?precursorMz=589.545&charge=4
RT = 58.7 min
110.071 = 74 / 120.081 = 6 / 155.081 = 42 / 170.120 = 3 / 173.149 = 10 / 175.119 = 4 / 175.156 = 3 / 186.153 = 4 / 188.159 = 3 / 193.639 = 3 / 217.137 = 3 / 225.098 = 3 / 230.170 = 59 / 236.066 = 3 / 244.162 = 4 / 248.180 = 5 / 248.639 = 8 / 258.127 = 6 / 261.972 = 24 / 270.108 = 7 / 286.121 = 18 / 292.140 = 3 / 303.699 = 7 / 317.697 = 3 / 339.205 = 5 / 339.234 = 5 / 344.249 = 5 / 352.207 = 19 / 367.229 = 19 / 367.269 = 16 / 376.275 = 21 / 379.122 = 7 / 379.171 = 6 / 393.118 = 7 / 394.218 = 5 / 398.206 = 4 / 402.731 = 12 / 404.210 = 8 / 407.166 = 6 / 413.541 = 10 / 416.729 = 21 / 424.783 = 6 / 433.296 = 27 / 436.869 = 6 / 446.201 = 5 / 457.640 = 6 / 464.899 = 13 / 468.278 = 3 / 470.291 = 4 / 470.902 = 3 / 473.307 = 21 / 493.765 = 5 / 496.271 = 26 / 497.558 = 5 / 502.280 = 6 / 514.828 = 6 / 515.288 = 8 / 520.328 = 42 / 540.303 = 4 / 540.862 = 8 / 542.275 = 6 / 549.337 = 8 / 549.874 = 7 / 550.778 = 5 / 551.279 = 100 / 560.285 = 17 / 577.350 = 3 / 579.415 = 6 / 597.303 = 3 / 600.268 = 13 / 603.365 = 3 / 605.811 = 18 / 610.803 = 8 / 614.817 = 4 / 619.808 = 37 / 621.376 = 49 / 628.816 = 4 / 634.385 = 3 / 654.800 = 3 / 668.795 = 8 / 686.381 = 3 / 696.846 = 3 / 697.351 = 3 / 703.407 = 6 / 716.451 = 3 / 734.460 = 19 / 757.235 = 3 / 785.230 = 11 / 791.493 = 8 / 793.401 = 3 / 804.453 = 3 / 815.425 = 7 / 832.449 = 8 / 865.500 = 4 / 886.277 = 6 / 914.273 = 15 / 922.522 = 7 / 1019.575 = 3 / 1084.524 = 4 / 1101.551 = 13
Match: [TMT6plex]-RTFS[Phospho]EPGDHPGMLTSGK[TMT6plex], probability 0.99
PTMs: a TMT 6/10/11-plex tag on the N-terminus, phosphorylation on S4 and a TMT 6/10/11-plex tag on K17; Formula: C93[13C]8H162N25[15N]2O33PS; Bond coverage: 12 of 16; Source protein: Uridine-cytidine kinase 1 (UCK1, Q9HA47); Residues whose order the peaks leave open: S4-D8
Labelled peaks: y1 (376.275), y2 (433.296), y3 (520.328), y4 (621.376), y5 (734.460), y6 (865.500), y7 (922.522), y8 (1019.575), b1(2+) (193.639), b2(2+) (244.162), b3 (634.385), b3(2+) (317.697), b8(2+) (600.268), b9(2+) (668.795), b9(3+) (446.201), b11(3+) (497.558), y4-H2O (603.365), y5-H2O (716.451), b2-NH3 (470.291), b4-H3PO4 (703.407), b4-H3PO4(2+) (352.207), b5-H3PO4 (832.449), b5-H3PO4(2+) (416.729), b7-H3PO4(2+) (493.765), b8-H3PO4 (1101.551), b8-H3PO4(2+) (551.279), b9-H3PO4(2+) (619.808), b11-H3PO4(2+) (696.846), int(PG) (155.081), int(PGD) (270.108), int(PGM) (286.121), int(HPG) (292.140), int(PGDH) (407.166), immonium H (110.071), immonium F (120.081), cleaved tag (230.170), b11-H3PO4(2+)+i (697.351)

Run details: Sample species: Homo sapiens. Sample conditions: strain: HuCCT1; material: biliary tract cancer cells; extract: IMAC phosphopeptide enrichment. Protease used: trypsin. The peptides were measured on Q Exactive.